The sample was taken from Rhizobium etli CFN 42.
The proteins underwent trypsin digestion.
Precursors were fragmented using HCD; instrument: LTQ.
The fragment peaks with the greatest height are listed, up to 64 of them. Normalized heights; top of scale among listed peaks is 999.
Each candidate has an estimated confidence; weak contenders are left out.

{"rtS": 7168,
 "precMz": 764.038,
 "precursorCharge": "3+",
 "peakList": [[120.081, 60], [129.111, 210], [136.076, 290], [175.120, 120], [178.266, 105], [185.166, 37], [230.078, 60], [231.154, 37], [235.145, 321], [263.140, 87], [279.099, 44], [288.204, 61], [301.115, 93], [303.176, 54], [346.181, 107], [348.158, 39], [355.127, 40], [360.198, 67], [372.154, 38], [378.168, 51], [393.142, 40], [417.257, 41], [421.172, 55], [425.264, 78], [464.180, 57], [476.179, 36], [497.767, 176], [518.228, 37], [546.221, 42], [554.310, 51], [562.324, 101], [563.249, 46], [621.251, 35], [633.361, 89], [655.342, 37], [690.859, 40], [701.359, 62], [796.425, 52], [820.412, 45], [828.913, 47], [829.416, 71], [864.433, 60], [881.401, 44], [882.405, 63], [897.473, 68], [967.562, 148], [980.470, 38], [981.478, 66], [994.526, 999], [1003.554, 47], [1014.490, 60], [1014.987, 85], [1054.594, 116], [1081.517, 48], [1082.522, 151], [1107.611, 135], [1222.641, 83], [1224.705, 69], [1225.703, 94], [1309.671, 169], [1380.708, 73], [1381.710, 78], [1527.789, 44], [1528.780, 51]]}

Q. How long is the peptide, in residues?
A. The peptide has 20 residues.

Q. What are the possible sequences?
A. VYDNAAEFASDIPTYAHHLR
Estimated confidence: very strong
Also possible: n/a

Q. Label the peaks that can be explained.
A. 120.08 (Imm-F); 136.08 (Imm-Y); 175.12 (y1); 230.08 (internal-DN); 235.15 (a2); 263.14 (b2); 279.10 (internal-YD); 288.20 (y2); 301.12 (internal-DNA); 348.16 (internal-AEF); 372.15 (internal-DNAA); 378.17 (b3); 393.14 (internal-YDN); 421.17 (internal-FASD); 425.26 (y3); 464.18 (internal-YDNA); 497.77 (y8 2+); 546.22 (b5-NH3); 554.31 (y9 2+); 562.32 (y4); 563.25 (b5); 633.36 (y5); 655.34 (y11 2+); 690.86 (y12 2+); 796.43 (y6); 828.91 (y14 2+); 829.42 (y14 2+ isotope); 864.43 (y15 2+); 897.47 (y7); 994.53 (y8); 1014.49 (y18 2+); 1014.99 (y18 2+ isotope); 1107.61 (y9); 1222.64 (y10); 1309.67 (y11); 1380.71 (y12); 1381.71 (y12 isotope); 1527.79 (y13); 1528.78 (y13 isotope)

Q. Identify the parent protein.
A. Choline sulfatase protein (betC, Q2K0W5), residues 70 to 89.